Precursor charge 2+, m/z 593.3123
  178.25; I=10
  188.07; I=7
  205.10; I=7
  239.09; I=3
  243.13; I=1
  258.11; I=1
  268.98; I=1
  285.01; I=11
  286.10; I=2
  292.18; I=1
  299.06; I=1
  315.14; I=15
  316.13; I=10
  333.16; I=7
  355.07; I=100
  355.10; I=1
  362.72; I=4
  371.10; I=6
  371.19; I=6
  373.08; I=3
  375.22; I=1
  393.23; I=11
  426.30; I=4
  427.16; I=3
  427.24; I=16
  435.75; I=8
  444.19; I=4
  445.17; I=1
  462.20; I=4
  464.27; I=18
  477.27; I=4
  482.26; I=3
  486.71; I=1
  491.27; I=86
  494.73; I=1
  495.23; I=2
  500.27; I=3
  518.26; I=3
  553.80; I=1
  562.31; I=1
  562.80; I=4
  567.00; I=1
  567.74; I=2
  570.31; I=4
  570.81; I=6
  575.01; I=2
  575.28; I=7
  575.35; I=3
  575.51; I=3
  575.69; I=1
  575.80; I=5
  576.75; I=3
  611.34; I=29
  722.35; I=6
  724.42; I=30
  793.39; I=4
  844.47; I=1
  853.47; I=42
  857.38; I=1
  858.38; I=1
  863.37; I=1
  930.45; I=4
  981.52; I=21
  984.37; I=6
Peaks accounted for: 205.10 [y1 +W]; 333.16 [y2 +Q]; 462.20 [y3 +E]; 575.28 [y4 +L]; 722.35 [y5 +F]; 793.39 [y6 +A]; 930.45 [y7 +H]; 393.23 [b3 +RVH]; 464.27 [b4 +A]; 611.34 [b5 +F]; 724.42 [b6 +L]; 362.72 [b6^2]; 853.47 [b7 +E]; 427.24 [b7^2]; 981.52 [b8 +Q]; 491.27 [b8^2]; 315.14 [y2-18]; 316.13 [y2-17]; 444.19 [y3-18]; 445.17 [y3-17]; 375.22 [b3-18]; 482.26 [b8-18^2]; 243.13 [int(LE)]; 258.11 [int(EQ)]; 371.19 [int(LEQ)]; 518.26 [int(FLEQ)]
Ranking:
  RVHAFLEQW | confident, 99%
Modifications: none
Calculated monoisotopic mass: 1184.6091 Da
Mass error: +0.8 ppm
Intensity explained: 61%
Bond coverage: 7 of 8
Measured neutral mass: 1184.610 Da
Stretches of unproven order: R1-V2

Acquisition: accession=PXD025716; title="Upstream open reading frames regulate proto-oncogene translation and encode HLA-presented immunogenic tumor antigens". This one is from Homo sapiens. The sample: material: CD34-enriched hematopoietic progenitor cells from mobilized blood; clinical group: benign (no hematological malignancy); extract: HLA class I peptides (W6/32 immunoaffinity); method: nano-LC-MS/MS, Orbitrap Fusion Lumos, CID, positive. Protease digestion: not performed. Note that fragmentation was by CID.